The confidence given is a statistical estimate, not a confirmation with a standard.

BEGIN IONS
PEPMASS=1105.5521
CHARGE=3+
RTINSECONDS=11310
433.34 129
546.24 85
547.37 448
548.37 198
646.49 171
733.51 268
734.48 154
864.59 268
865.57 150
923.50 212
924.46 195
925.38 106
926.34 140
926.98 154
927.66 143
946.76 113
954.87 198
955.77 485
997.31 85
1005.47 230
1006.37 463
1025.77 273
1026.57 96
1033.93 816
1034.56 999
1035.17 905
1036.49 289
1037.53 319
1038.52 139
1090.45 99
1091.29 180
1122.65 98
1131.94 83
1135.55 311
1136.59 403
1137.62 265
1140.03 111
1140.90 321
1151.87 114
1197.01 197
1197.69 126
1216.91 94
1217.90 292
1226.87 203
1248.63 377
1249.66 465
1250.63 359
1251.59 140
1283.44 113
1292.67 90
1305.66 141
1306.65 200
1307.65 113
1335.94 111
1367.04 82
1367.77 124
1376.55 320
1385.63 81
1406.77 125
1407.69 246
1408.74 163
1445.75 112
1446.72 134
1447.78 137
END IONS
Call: [+42.0106]-MDEEYDVIVLGTGLTEC[+57.0215]ILSGIMSVNGK[+229.1629]
Conf.: 90%
Modified residues: acetylation on the N-terminus, carbamidomethylation on C17 and a TMT 6/10/11-plex tag on K28
Mass error: +0.3 ppm
Bond coverage: 12 of 27
Organism: Homo sapiens
Measured neutral mass: 3313.634 Da
Residues the ladder does not order: M1-I8, L14-S20, G21-I22, G27-K28
Peaks accounted for:
- 1034.56: y8
- 1033.93: y18(2+)
- 1249.66: b10
- 547.37: y3
- 1136.59: b9
- 1250.63: b10 M+1
- 1140.90: b20(2+)
- 1037.53: b8
- 864.59: y6
- 733.51: y5
- 1137.62: b9 M+1
- 1407.69: b12
- 1306.65: b11
- 954.87: y16(2+)
- 548.37: y3 M+1
- 646.49: y4
- 1408.74: b12 M+1
- 734.48: y5 M+1
- 865.57: y6 M+1
- 926.34: y15(2+)
- 1038.52: b8 M+1
- 1446.72: b13-18
- 433.34: y2
- 1307.65: b11 M+1
- 1140.03: y20(2+)
- 1090.45: y19(2+)

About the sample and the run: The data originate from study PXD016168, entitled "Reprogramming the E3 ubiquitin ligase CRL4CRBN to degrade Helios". Taxon: Homo sapiens. The sample: run type: fraction series; strain: Jurkat; material: cells; health: T-cell acute lymphoblastic leukemia cell line; time: 4 hours; tmt channels: vehicle (DMSO) x3, ALV1 1 µM, ALV2 1 µM; fraction: 22. Proteolysis was carried out with trypsin. Fragmentation was carried out by CID, with Orbitrap Fusion Lumos as the instrument. Expect fragment mass errors of up to 0.5 m/z.